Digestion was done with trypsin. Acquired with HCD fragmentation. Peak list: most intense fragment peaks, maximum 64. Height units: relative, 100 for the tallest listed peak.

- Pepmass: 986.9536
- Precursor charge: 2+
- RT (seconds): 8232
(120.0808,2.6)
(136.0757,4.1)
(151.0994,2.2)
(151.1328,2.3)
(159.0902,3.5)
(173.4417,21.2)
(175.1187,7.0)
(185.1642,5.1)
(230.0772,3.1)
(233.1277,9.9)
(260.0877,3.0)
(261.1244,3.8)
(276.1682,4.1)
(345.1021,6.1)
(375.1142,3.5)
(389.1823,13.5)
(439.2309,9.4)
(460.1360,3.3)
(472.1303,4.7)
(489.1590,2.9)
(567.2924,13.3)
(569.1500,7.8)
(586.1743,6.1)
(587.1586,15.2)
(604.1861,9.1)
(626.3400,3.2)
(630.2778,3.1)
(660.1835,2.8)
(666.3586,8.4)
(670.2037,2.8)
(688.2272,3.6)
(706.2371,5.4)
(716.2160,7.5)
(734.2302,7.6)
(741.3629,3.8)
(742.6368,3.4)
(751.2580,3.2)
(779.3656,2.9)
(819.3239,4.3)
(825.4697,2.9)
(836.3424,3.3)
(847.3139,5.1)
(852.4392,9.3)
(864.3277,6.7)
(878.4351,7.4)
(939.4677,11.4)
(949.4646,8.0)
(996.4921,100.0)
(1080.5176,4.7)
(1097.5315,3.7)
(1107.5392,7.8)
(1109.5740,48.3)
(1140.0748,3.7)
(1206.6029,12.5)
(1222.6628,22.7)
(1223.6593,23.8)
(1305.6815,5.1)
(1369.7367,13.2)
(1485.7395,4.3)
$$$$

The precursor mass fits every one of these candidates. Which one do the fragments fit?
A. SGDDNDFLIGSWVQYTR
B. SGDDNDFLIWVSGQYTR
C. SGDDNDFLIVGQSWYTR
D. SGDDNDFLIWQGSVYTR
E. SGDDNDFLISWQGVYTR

Option A, SGDDNDFLIGSWVQYTR. The matched b and y ions number 17 for A, 14 for B, 13 for C, 13 for D and 13 for E.

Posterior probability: 0.99
Assigned peaks: y8 (996.4921); y9 (1109.5740); y10 13C (1223.6593); y10 (1222.6628); b6-NH3 (587.1586); y4 (567.2924); y11 (1369.7367); y7 (939.4677); y3 (439.2309); y6 (852.4392); b6 (604.1861); y5 (666.3586); b7-NH3 (734.2302); y1 (175.1187); b8 (864.3277); b6-H2O (586.1743); DDN internal (345.1021); b8-NH3 (847.3139); b5-NH3 (472.1303); Imm-Y (136.0757); y2 (276.1682); b4 (375.1142); Imm-W (159.0902); a8 (836.3424); b7 (751.2580); DN internal (230.0772); b3 (260.0877); b5 (489.1590); Imm-F (120.0808)